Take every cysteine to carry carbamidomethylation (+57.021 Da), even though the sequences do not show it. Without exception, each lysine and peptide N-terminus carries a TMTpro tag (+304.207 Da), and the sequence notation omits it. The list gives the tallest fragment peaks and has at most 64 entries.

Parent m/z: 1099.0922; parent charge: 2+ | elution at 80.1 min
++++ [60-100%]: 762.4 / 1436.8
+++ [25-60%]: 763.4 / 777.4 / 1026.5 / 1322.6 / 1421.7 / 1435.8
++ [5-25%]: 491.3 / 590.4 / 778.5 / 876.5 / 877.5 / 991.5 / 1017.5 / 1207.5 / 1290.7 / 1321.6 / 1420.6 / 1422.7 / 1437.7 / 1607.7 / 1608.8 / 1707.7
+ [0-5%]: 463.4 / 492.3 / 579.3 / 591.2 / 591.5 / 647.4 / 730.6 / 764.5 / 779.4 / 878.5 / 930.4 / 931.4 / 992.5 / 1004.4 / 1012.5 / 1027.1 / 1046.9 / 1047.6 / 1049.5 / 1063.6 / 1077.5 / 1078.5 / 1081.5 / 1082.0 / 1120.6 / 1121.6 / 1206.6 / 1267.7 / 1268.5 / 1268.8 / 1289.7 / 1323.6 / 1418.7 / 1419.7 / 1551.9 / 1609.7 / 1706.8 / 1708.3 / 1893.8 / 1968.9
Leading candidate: WVGDPAFEDVPTKQ (secure, 99%)
Modifications: only the fixed ones; Molecular formula: C89[13C]14H155N19[15N]4O29; Calculated monoisotopic mass: 2196.1712 Da; Backbone bonds with an ion: 11 of 13; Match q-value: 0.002; Stretches of unproven order: P5-A6, P11-T12
Fragment ions:
463.4 → a1
491.3 → b1
492.3 → b1 iso1
579.3 → y2
590.4 → b2
647.4 → b3
762.4 → b4
763.4 → b4 iso1
777.4 → y4
778.5 → y4 iso1
876.5 → y5
930.4 → b6
991.5 → y6
992.5 → y6 iso1
1026.5 → b13++
1049.5 → a7
1077.5 → b7
1120.6 → y7
1206.6 → b8
1267.7 → y8
1268.5 → y8 iso1
1321.6 → b9
1418.7 → y10-NH3
1420.6 → b10
1435.8 → y10
1607.7 → y12
1706.8 → y13

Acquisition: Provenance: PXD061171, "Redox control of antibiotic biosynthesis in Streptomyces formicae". The biological source of the sample is Streptomyces formicae. Sample conditions: material: whole-cell biomass; medium: SFM agar; time: 5 days growth. The peptides result from digestion with trypsin. MS2 spectra: CID, acquired on Orbitrap Eclipse. Fragment masses are of low resolution, good to about 0.5 m/z.